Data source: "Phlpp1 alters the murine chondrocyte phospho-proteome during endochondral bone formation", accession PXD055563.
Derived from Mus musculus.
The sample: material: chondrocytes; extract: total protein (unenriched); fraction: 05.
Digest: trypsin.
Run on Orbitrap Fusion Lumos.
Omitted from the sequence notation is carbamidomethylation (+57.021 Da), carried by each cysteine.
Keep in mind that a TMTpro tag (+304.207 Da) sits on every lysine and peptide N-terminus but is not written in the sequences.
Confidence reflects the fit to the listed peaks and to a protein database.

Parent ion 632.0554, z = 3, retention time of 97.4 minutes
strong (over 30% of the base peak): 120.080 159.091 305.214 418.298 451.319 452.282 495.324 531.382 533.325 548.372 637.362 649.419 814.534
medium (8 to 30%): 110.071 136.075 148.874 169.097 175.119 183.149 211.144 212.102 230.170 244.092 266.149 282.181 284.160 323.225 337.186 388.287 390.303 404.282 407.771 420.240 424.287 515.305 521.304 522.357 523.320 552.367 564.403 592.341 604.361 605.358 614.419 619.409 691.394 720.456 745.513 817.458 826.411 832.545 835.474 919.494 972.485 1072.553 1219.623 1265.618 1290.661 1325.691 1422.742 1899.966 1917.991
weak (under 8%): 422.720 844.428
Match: LITLSVQDAPTK
Confidence in the match: secure, 99%
Modified residues: only the fixed ones; Formula: C73[13C]14H150N16[15N]4O25; Theoretical neutral mass: 1893.1432 Da; Precursor mass error: +0.6 ppm; Intensity explained: 31%; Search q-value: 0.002; Protein match: Microprocessor complex subunit DGCR8 (Dgcr8, Q9EQM6); Location: 489-500; Neutral mass: 1893.144 Da; Residues the ladder does not order: T3-L4, V6-D8
Peak identities:
| m/z | ion |
|---|---|
| 305.214 | intact tag |
| 390.303 | a1 |
| 418.298 | b1 |
| 451.319 | y1 |
| 531.382 | b2 |
| 552.367 | y2 |
| 614.419 | b3-18 |
| 649.419 | y3 |
| 720.456 | y4 |
| 745.513 | b4 |
| 814.534 | b5-18 |
| 832.545 | b5 |